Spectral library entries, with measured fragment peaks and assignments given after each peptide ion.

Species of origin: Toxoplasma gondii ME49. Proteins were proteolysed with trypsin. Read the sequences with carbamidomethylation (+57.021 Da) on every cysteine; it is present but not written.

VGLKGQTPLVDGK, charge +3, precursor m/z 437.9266
* 145.0970 -> 304
* 147.1130 -> 95 y1
* 157.1082 -> 187
* 173.0970 -> 342
* 175.1181 -> 120
* 183.1461 -> 119
* 185.1487 -> 147
* 186.1311 -> 113
* 187.1121 -> 127
* 193.0970 -> 437
* 197.1268 -> 155
* 199.1376 -> 85
* 201.1147 -> 120
* 204.1340 -> 483 y2
* 211.1388 -> 86
* 221.0938 -> 104
* 223.1080 -> 115
* 278.1811 -> 102
* 292.1687 -> 86
* 314.6870 -> 532 y6++
* 319.1610 -> 279 y3
* 320.2044 -> 210
* 328.7080 -> 203
* 333.1936 -> 105
* 333.7061 -> 88
* 361.1864 -> 147
* 382.1803 -> 114
* 383.8225 -> 123
* 387.2039 -> 225
* 397.1769 -> 101
* 398.2453 -> 85
* 401.8102 -> 229
* 404.2250 -> 141
* 410.8031 -> 114
* 418.2307 -> 364 y4
* 419.8309 -> 162
* 425.2400 -> 136 internal-PLVD
* 428.7130 -> 178
* 429.1849 -> 150
* 431.9116 -> 207
* 450.2380 -> 97
* 474.2797 -> 109
* 477.1819 -> 88
* 519.2747 -> 125
* 521.7970 -> 195 y10++
* 531.3130 -> 299 y5
* 547.2830 -> 273
* 550.2704 -> 87
* 567.3260 -> 98
* 578.3362 -> 104 y11++
* 583.3526 -> 275 b6
* 584.8370 -> 130
* 585.3315 -> 90
* 589.3090 -> 215
* 590.3322 -> 429
* 597.8460 -> 240 y12-H2O++
* 606.8500 -> 630 y12++
* 624.3210 -> 84
* 628.3665 -> 999 y6
* 646.3471 -> 86
* 654.3295 -> 416
* 684.3975 -> 281 b7
* 703.3570 -> 751
* 914.4950 -> 172 y9
Estimated confidence: almost certain, 99%

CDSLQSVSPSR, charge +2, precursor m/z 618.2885
* 147.1130 -> 123
* 175.1190 -> 166 y1
* 185.0560 -> 188
* 229.0930 -> 99
* 230.0590 -> 96
* 248.0710 -> 97 a2
* 258.0540 -> 98 b2-H2O
* 276.0650 -> 563 b2
* 284.1600 -> 202 internal-VSP
* 339.1390 -> 91
* 345.0860 -> 379 b3-H2O
* 359.2040 -> 341 y3
* 363.0970 -> 520 b3
* 430.1750 -> 126
* 446.2360 -> 764 y4
* 448.1860 -> 143 a4
* 458.1700 -> 275 b4-H2O
* 476.1810 -> 194 b4
* 482.2610 -> 96
* 488.3310 -> 106
* 493.2070 -> 89
* 508.4240 -> 155
* 536.4310 -> 95
* 542.6680 -> 97
* 545.3040 -> 290 y5
* 546.0510 -> 107
* 548.3420 -> 142
* 550.6780 -> 103
* 552.2400 -> 97
* 566.5860 -> 99
* 566.6830 -> 91
* 572.2140 -> 125
* 572.7670 -> 105
* 582.3980 -> 106
* 583.2580 -> 92
* 586.2320 -> 237 b5-H2O
* 593.2700 -> 100
* 600.2970 -> 340
* 609.2830 -> 641 precursor-H2O++
* 609.7720 -> 135 precursor-NH3++
* 615.4920 -> 147
* 623.2900 -> 204
* 632.3360 -> 999 y6
* 685.2960 -> 100
* 689.5490 -> 128
* 691.3620 -> 119
* 705.3150 -> 102
* 743.3700 -> 127 y7-NH3
* 760.3950 -> 974 y7
* 787.0240 -> 97
* 787.3560 -> 148
* 805.3580 -> 161
* 807.3570 -> 107
* 809.9290 -> 93
* 815.9110 -> 100
* 835.3970 -> 131
* 844.3760 -> 132
* 873.4790 -> 289 y8
* 900.3950 -> 190
* 901.4010 -> 190
* 943.4870 -> 133 y9-NH3
* 958.4190 -> 265
* 960.5120 -> 813 y9
* 1075.5380 -> 91 y10
Estimated confidence: almost certain, 99%

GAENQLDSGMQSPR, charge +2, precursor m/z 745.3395
* 213.0870 -> 112
* 243.1090 -> 128
* 272.1720 -> 463 y2
* 354.1400 -> 98 b4-H2O
* 359.2040 -> 202 y3
* 483.1820 -> 158 b5-NH3
* 500.2090 -> 93 b5
* 516.9860 -> 117
* 520.0710 -> 99
* 526.6570 -> 98
* 544.2640 -> 94
* 562.7540 -> 165
* 563.9980 -> 107
* 573.3240 -> 103
* 599.5830 -> 102
* 600.0040 -> 99
* 600.3000 -> 98
* 611.1570 -> 130
* 613.2940 -> 104 b6
* 616.4500 -> 118
* 618.7360 -> 131
* 621.2290 -> 121
* 621.5490 -> 116
* 626.2950 -> 92
* 634.2880 -> 115
* 636.4790 -> 192
* 637.6790 -> 128
* 640.5510 -> 100
* 640.7730 -> 91
* 644.6200 -> 105
* 647.5430 -> 239
* 654.0860 -> 457
* 654.3860 -> 91
* 655.2490 -> 98
* 656.0520 -> 151
* 658.1370 -> 137
* 664.4760 -> 110
* 667.6540 -> 100
* 669.1790 -> 107
* 672.7860 -> 136
* 674.1810 -> 209
* 675.3240 -> 251 y6
* 690.8640 -> 109
* 691.1780 -> 121
* 695.1450 -> 195
* 708.9450 -> 109
* 716.6660 -> 126
* 727.2070 -> 122
* 727.3700 -> 252
* 730.8220 -> 94
* 731.3530 -> 101
* 740.1650 -> 122
* 741.0500 -> 91
* 762.3570 -> 310 y7
* 770.1980 -> 145
* 841.4510 -> 108
* 860.3980 -> 118
* 877.3820 -> 999 y8
* 887.0590 -> 103
* 905.4440 -> 112
* 924.9110 -> 105
* 990.4670 -> 633 y9
* 1118.5260 -> 141 y10
* 1232.5730 -> 134 y11
Estimated confidence: almost certain, 99%

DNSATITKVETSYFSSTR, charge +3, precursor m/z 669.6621
* 175.1190 -> 422 y1
* 230.1031 -> 603
* 272.1610 -> 351
* 274.1625 -> 340
* 288.1862 -> 347
* 315.1986 -> 490
* 370.1430 -> 392
* 450.2310 -> 453 y4
* 512.1777 -> 449
* 527.3584 -> 455
* 529.3589 -> 379
* 537.6819 -> 396
* 550.3664 -> 514
* 553.0678 -> 339
* 560.3618 -> 486
* 561.3160 -> 387
* 573.4581 -> 470
* 574.8273 -> 421
* 575.6780 -> 391
* 582.8578 -> 367
* 586.6337 -> 374
* 587.6749 -> 392
* 596.8300 -> 452
* 597.2878 -> 784
* 598.2997 -> 394
* 607.8284 -> 423
* 613.6323 -> 518
* 615.0712 -> 477
* 619.1226 -> 564
* 619.6801 -> 384
* 623.8493 -> 412
* 624.4281 -> 445
* 633.7073 -> 692
* 635.2415 -> 369
* 636.2778 -> 376
* 638.2878 -> 483
* 641.8321 -> 575
* 644.9929 -> 433
* 651.7688 -> 751
* 652.8242 -> 539 y11++
* 656.5798 -> 360
* 660.8093 -> 613
* 665.7289 -> 386
* 724.3799 -> 401
* 732.8850 -> 381
* 733.3643 -> 496
* 759.8578 -> 519
* 760.3640 -> 549 y6
* 763.3920 -> 353
* 772.4240 -> 348
* 787.9390 -> 400
* 788.4135 -> 464
* 796.7593 -> 376
* 802.7095 -> 405
* 810.4180 -> 999 y14++
* 823.3526 -> 363
* 847.3915 -> 711 y7
* 853.0027 -> 401
* 880.4581 -> 667
* 889.4479 -> 799 y16++
* 948.4470 -> 417 y8
* 1077.4860 -> 512 y9
* 1078.5439 -> 386
* 1176.5551 -> 440 y10
Estimated confidence: almost certain, 99%

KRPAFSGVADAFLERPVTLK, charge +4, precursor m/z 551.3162
* 147.1130 -> 99 y1
* 157.0950 -> 41
* 169.0978 -> 48 internal-PA
* 171.1087 -> 34
* 185.1403 -> 47
* 244.1269 -> 43 internal-SGV
* 258.1125 -> 35
* 260.1970 -> 54 y2
* 268.1731 -> 40
* 278.1729 -> 51
* 286.6870 -> 124
* 292.1667 -> 40
* 300.6840 -> 56 b5++
* 330.2019 -> 36
* 335.6870 -> 60 b6-NH3++
* 344.1807 -> 117
* 355.1907 -> 44
* 364.1986 -> 80 b7-NH3++
* 372.7110 -> 93 b7++
* 399.7350 -> 36
* 408.2480 -> 254
* 413.7341 -> 70 b8-NH3++
* 422.2450 -> 139 b8++
* 436.2721 -> 44
* 453.2940 -> 51 b4
* 457.7640 -> 45 b9++
* 478.3046 -> 49 y8++
* 515.2762 -> 57 b10++
* 540.3250 -> 35
* 542.2978 -> 57
* 542.6934 -> 55
* 546.2742 -> 54
* 546.8862 -> 119
* 547.2858 -> 37
* 583.3360 -> 53 b5-NH3
* 587.3530 -> 265 y10++
* 600.3594 -> 129 b5
* 621.3170 -> 41
* 644.8670 -> 507 y11++
* 671.3823 -> 40 y12-H2O++
* 680.3854 -> 999 y12++
* 687.3940 -> 63 b6
* 692.0530 -> 35 y19+++
* 696.4010 -> 63
* 713.4670 -> 35 y6
* 727.3890 -> 138 b7-NH3
* 729.9186 -> 136 y13++
* 744.4169 -> 253 b7
* 758.4300 -> 327 y14++
* 782.4200 -> 40
* 801.9460 -> 141 y15++
* 815.4710 -> 58
* 823.4190 -> 48
* 826.4597 -> 33 b8-NH3
* 842.5120 -> 53 y7
* 843.4839 -> 105 b8
* 873.4580 -> 61
* 913.4600 -> 34
* 955.6005 -> 51 y8
* 970.4830 -> 35
* 972.0204 -> 33 b18++
* 988.4949 -> 63
* 1100.5740 -> 33
* 1102.6638 -> 44 y9
Estimated confidence: almost certain, 99%

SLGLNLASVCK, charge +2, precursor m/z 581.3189
* 147.1090 -> 67
* 171.1136 -> 135
* 173.1251 -> 999
* 174.1320 -> 158
* 185.1527 -> 169
* 186.1285 -> 53
* 187.1359 -> 82
* 199.1682 -> 75
* 201.1214 -> 277 b2
* 213.1527 -> 98
* 225.1849 -> 154
* 253.1910 -> 50
* 256.1844 -> 100
* 258.1450 -> 261 b3
* 285.1687 -> 65
* 307.1440 -> 132 y2
* 343.2318 -> 94
* 371.2210 -> 56
* 406.2120 -> 75 y3
* 425.2262 -> 51
* 437.8658 -> 53
* 457.9742 -> 78
* 468.2460 -> 106 b5-NH3
* 477.7596 -> 57
* 485.7178 -> 51
* 486.1157 -> 77
* 489.2290 -> 65
* 492.7193 -> 65
* 493.2488 -> 229 y4
* 501.7408 -> 72
* 509.7887 -> 83
* 518.0694 -> 67
* 527.7391 -> 78
* 529.2840 -> 82 y10-NH3++
* 535.9537 -> 52
* 538.2913 -> 69
* 539.2860 -> 82
* 540.7356 -> 66
* 541.6692 -> 51
* 545.7673 -> 101
* 558.6287 -> 64
* 563.7546 -> 65
* 564.2820 -> 317 y5
* 570.3010 -> 128
* 572.8225 -> 93
* 575.7883 -> 76
* 607.3520 -> 55
* 634.3120 -> 75
* 677.3511 -> 119
* 678.3646 -> 156
* 682.1871 -> 50
* 722.3925 -> 61
* 765.3610 -> 66
* 774.4350 -> 53
* 791.4070 -> 189 y7
* 792.4120 -> 474
* 837.4120 -> 94
* 879.4440 -> 77
* 905.4950 -> 77
* 910.5120 -> 141
* 950.4950 -> 252
* 961.5140 -> 200 y9
* 962.5180 -> 734
* 1049.5630 -> 58
Estimated confidence: almost certain, 99%